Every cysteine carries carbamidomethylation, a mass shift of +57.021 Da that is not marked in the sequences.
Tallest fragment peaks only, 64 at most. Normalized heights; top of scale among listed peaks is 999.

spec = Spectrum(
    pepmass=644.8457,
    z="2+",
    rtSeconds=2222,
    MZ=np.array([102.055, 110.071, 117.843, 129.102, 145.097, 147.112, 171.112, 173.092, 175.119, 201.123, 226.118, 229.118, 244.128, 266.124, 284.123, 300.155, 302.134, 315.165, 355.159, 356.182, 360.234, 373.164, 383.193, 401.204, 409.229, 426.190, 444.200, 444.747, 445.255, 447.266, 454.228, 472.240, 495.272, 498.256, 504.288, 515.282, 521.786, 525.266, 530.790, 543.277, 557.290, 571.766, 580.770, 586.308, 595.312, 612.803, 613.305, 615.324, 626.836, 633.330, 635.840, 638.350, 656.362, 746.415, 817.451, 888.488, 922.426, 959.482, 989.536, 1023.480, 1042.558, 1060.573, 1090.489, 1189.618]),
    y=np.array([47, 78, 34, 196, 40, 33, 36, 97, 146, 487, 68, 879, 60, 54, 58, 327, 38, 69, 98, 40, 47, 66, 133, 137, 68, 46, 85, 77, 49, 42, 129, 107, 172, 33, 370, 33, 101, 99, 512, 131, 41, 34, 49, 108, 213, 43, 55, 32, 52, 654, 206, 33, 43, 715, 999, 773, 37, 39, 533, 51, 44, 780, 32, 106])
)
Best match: VEATAAIEGSGKR, 99%
Modified residues: none; Monoisotopic mass: 1287.6783 Da; Mass error: -1.1 ppm; Matched intensity: 88%; Source protein: ATP synthase gamma chain (atpG, A0AAQ0LN59); Organism: Bacteroides intestinalis; Precursor neutral mass: 1287.677 Da; Order not fixed by the main ion series: G11-K12
Matched peaks:
  102.06 E immonium
  145.10 internal-AT-CO
  173.09 internal-AT
  175.12 y1
  201.12 a2
  226.12 internal-ATA-H2O
  229.12 b2
  244.13 internal-ATA
  284.12 internal-EAT-H2O
  300.16 b3
  302.13 internal-EAT
  315.17 internal-ATAA
  360.23 y3
  383.19 b4-H2O
  401.20 b4
  409.23 y8 2+
  444.75 y9 2+
  447.27 y4
  454.23 b5-H2O
  472.24 b5
  495.27 y10 2+
  504.29 y5
  515.28 a6
  521.79 y11-H2O 2+
  525.27 b6-H2O
  530.79 y11 2+
  543.28 b6
  586.31 y12-H2O 2+
  595.31 y12 2+
  615.32 y6-H2O
  633.33 y6
  635.84 p-H2O 2+
  638.35 b7-H2O
  656.36 b7
  746.42 y7
  817.45 y8
  888.49 y9
  989.54 y10
  1042.56 y11-H2O
  1060.57 y11
  1189.62 y12

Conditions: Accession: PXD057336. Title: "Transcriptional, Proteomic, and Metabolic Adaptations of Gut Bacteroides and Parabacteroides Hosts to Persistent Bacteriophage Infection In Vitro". Digest: trypsin. The instrument was Orbitrap Exploris 480, and the fragmentation method was HCD.